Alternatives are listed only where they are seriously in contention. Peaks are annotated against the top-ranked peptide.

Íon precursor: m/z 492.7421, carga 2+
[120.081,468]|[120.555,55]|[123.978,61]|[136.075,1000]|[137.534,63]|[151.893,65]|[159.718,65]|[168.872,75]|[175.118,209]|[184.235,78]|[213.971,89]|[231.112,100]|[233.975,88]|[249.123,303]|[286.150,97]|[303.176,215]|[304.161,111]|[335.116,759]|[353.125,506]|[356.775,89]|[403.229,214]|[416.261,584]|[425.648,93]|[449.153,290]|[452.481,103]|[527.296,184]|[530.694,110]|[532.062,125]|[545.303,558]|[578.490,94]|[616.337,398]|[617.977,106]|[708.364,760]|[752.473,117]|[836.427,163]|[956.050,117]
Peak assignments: 175.118 is y1 | 303.176 is y2 | 416.261 is y3 | 545.303 is y4 | 708.364 is y5 | 286.150 is y2-NH3 | 527.296 is y4-H2O | 249.123 is a2 | 120.081 is F immonium | 136.075 is Y immonium
Likeliest peptide: EFYELQR
Confidence: 99%
Elemental formula: C45H65N11O14 | Error: -1.6 ppm | Explained intensity: 51% | Cleavages seen: 5 of 6 | Measured neutral mass: 983.470 Da | Order not shown by the fragments: E1-F2

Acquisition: The sample derives from Arabidopsis thaliana. Recorded for this sample: strain: Col-0; extract: anti-YFP co-immunoprecipitate. Cleavage enzyme: trypsin. Tandem mass spectra were obtained on Q Exactive. The software merged each recognised isotope cluster into one peak at charge 1.